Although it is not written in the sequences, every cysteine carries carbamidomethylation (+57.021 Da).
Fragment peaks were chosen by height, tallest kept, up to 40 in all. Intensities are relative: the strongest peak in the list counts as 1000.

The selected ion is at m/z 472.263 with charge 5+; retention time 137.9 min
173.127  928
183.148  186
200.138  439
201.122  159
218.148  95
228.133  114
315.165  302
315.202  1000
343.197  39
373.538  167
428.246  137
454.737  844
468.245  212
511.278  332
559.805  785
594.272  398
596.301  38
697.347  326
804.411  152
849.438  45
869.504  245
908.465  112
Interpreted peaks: 173.127 a2; 200.138 y2-H2O; 201.122 b2; 218.148 y2; 228.133 int LN; 315.165 b3; 315.202 y3; 343.197 int VDK; 373.538 y11+++; 428.246 b4; 454.737 y9++; 468.245 int IQEP; 511.278 y10++; 559.805 y11++; 869.504 b8; 908.465 y9
Shortlist:
- SLNIVDKVIQEPLGGAHRDPAK (confidence 0.90)
Modified residues: none | Elemental formula: C103H173N31O32 | Calculated monoisotopic mass: 2356.2863 Da | Share of listed intensity explained: 84% | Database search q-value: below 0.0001 | From protein: Acetyl-coenzyme A carboxylase carboxyl transferase subunit alpha (accA, Q88MG4)

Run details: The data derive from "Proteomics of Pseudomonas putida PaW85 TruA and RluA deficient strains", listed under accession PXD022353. Sample source (organism): Pseudomonas putida KT2440. The proteins were cleaved with trypsin. The measurements were made on LTQ Orbitrap XL.